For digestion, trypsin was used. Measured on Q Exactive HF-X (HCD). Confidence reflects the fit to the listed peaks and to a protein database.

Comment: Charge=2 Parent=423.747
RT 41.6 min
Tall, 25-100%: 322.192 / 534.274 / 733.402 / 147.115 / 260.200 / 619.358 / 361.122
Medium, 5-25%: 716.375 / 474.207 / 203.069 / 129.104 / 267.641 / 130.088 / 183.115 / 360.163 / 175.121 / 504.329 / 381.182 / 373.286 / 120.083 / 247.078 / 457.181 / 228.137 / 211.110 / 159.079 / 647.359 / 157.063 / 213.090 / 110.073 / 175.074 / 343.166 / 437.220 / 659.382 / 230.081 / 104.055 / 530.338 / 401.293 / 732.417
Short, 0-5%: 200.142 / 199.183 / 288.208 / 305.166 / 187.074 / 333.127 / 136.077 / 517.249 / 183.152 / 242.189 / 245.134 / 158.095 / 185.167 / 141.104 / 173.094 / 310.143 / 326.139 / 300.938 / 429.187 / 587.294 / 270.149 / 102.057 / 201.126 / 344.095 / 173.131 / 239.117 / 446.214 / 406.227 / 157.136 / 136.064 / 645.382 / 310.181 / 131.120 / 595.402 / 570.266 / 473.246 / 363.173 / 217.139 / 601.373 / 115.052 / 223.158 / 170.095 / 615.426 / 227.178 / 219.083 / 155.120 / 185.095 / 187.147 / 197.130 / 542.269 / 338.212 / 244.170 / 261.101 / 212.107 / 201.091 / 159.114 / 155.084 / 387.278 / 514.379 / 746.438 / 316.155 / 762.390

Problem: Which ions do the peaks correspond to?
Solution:
  104.055 imm. M
  129.104 y1-H2O+
  130.088 y1-NH3+
  147.115 y1+
  200.142 a2+
  211.110 b2-NH3+
  228.137 b2+
  242.189 y2-H2O+
  260.200 y2+
  310.181 y5++
  326.139 b3-NH3+
  343.166 b3+
  360.163 DMI internal
  361.122 NDM internal
  373.286 y3+
  446.214 a4+
  457.181 b4-NH3+
  473.246 DMII internal
  474.207 b4+
  504.329 y4+
  570.266 b5-NH3+
  587.294 b5+
  619.358 y5+
  716.375 y6-NH3+
  733.402 y6+

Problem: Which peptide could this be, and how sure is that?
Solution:
#1 LNDMIIK: 95%

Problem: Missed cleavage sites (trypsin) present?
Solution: Missed sites: 0.

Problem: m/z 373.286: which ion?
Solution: The ion at m/z 373.286 is y3+, corresponding to the last 3 residues (IIK), charge 1+.